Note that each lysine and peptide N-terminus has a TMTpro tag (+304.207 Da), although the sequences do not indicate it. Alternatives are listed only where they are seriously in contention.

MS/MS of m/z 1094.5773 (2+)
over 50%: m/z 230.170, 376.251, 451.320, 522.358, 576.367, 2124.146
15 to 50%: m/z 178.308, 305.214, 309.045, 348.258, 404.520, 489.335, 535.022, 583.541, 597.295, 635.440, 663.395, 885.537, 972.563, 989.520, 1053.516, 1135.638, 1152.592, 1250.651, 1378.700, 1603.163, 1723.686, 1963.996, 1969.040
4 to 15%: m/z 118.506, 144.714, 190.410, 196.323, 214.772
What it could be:
- ALSSM(+15.99)GAN(+0.98)YSSYLAK, confident
Mods: oxidation on M5 and deamidation on N8 | Elemental formula: C84[13C]14H156N18[15N]4O31S | Calculated monoisotopic mass: 2187.1379 Da | Precursor error: +1.0 ppm | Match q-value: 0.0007 | Species: Mus musculus | Order not fixed by the main ion series: G6-A7, S11-Y12
Matched peaks: {"451.320": "y1", "376.251": "b1", "522.358": "y2", "576.367": "b3", "489.335": "b2", "989.520": "b8-CH4SO", "1135.638": "y7", "305.214": "intact tag", "1053.516": "b8", "885.537": "y5", "1250.651": "y8", "348.258": "a1", "635.440": "y3", "663.395": "b4", "972.563": "y6", "1378.700": "y10"}

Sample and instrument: The specimen is from Mus musculus. Digestion enzyme: trypsin. Instrument | Orbitrap Fusion Lumos.